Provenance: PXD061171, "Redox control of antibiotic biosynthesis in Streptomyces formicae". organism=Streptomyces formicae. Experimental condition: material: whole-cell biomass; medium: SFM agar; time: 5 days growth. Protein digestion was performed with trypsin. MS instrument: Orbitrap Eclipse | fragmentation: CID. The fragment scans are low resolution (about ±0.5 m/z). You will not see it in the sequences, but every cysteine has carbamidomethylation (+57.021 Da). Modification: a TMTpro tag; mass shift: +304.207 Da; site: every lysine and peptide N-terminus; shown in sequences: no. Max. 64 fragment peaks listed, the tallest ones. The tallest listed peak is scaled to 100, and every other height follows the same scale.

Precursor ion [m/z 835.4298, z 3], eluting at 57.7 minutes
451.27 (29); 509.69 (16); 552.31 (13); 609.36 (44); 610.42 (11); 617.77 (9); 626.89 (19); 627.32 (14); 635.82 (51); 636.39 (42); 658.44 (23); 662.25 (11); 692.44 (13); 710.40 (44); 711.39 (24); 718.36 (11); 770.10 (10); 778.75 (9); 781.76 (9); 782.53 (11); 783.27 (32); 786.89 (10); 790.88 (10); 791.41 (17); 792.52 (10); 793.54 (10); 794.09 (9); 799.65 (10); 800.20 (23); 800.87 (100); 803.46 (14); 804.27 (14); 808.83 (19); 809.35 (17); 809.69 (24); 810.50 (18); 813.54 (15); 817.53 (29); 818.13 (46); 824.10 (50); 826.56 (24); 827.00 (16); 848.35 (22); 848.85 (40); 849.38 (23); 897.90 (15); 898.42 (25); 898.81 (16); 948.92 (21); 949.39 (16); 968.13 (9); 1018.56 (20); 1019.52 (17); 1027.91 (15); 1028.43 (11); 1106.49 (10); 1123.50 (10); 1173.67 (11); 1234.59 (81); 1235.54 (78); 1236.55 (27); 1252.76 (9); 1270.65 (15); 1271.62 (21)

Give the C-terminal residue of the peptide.
K (lysine).

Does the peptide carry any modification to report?
None.

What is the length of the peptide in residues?
19 residues long.

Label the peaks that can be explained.
451.27 [y1], 552.31 [y2], 609.36 [y3], 710.40 [y4], 809.35 [y5], 1173.67 [y8], 1270.65 [y9], 635.82 [y9²⁺], 718.36 [b5], 1234.59 [b10], 617.77 [b10²⁺], 848.85 [b14²⁺], 898.42 [b15²⁺], 948.92 [b16²⁺], 692.44 [y4-H2O], 968.13 [b17-H2O²⁺], 1018.56 [b8 or b18-H2O²⁺], 610.42 [y3 13C], 711.39 [y4 13C], 1235.54 [b10 13C]

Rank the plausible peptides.
1. GVDAAGNESEPSNYVTGTK | firm

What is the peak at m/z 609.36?
At m/z 609.36: y3, corresponding to the last 3 residues (GTK), charge 1+.

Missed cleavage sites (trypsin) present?
Zero.